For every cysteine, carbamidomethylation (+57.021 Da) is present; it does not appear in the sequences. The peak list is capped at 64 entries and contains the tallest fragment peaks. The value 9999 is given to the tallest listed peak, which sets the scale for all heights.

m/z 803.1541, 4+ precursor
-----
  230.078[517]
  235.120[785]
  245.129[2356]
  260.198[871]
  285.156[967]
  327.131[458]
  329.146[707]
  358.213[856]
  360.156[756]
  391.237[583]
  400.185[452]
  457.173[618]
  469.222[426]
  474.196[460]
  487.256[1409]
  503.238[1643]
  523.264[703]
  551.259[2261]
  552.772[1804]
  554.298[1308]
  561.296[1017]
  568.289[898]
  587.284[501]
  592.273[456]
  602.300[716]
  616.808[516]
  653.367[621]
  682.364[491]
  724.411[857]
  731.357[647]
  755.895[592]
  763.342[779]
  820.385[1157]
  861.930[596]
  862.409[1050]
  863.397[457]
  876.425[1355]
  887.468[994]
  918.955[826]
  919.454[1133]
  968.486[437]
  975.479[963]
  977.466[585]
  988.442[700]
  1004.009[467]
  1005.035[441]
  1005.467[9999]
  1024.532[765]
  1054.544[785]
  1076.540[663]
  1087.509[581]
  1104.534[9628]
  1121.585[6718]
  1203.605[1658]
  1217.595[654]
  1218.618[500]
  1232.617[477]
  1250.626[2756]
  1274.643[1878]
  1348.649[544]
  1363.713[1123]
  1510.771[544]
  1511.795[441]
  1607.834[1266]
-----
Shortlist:
#1 NAVEHPDIEVVAVNDPFIEPHYAVYMLK | near certain, 99%
Mods: none | Molecular formula: C148H221N35O43S | Theoretical neutral mass: 3208.5903 Da | Mass error: -0.9 ppm | Bonds covered: 22 of 27 | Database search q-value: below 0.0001 | From protein: Glyceraldehyde-3-phosphate dehydrogenase (FUG_LOCUS356247, A0A2H3FL45) | Position in protein: 21-48 | Organism: Gibberella zeae | Precursor neutral mass: 3208.587 Da
Explained peaks:
-----
  230.078[517] = int(ND)
  235.120[785] = int(HP)
  245.129[2356] = int(PF)
  260.198[871] = y2
  285.156[967] = b3
  327.131[458] = int(NDP)
  329.146[707] = int(VND)
  358.213[856] = int(PFI)
  360.156[756] = int(DPF)
  391.237[583] = y3
  400.185[452] = int(AVND)
  457.173[618] = ?
  469.222[426] = int(PHYA)
  474.196[460] = int(NDPF)
  487.256[1409] = int(PFIE)
  503.238[1643] = b9++
  523.264[703] = a5
  551.259[2261] = b5
  552.772[1804] = b10++
  554.298[1308] = y4
  561.296[1017] = y9++
  568.289[898] = int(PHYAV)
  587.284[501] = ?
  592.273[456] = ?
  602.300[716] = b11++
  616.808[516] = y10-H2O++
  653.367[621] = y5
  682.364[491] = y11++
  724.411[857] = y6
  731.357[647] = int(PHYAVY)
  755.895[592] = y12++
  763.342[779] = b7
  820.385[1157] = ?
  861.930[596] = y14++
  862.409[1050] = ?
  863.397[457] = ?
  876.425[1355] = b8
  887.468[994] = y7
  918.955[826] = y15++
  919.454[1133] = y15++ iso1
  968.486[437] = y16++
  975.479[963] = ?
  977.466[585] = a9
  988.442[700] = b9-NH3
  1004.009[467] = y17++
  1005.035[441] = ?
  1005.467[9999] = b9
  1024.532[765] = y8
  1054.544[785] = ?
  1076.540[663] = a10
  1087.509[581] = b10-NH3
  1104.534[9628] = b10
  1121.585[6718] = y9
  1203.605[1658] = b11
  1217.595[654] = ?
  1218.618[500] = ?
  1232.617[477] = y10-H2O
  1250.626[2756] = y10
  1274.643[1878] = b12
  1348.649[544] = ?
  1363.713[1123] = y11
  1510.771[544] = y12
  1511.795[441] = ?
  1607.834[1266] = y13
-----

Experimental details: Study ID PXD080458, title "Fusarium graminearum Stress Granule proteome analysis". Source organism: Fusarium graminearum. Sample conditions: extract: stress granule-enriched fraction. The enzyme used for digestion was trypsin. The experiment used Q Exactive as its mass spectrometer.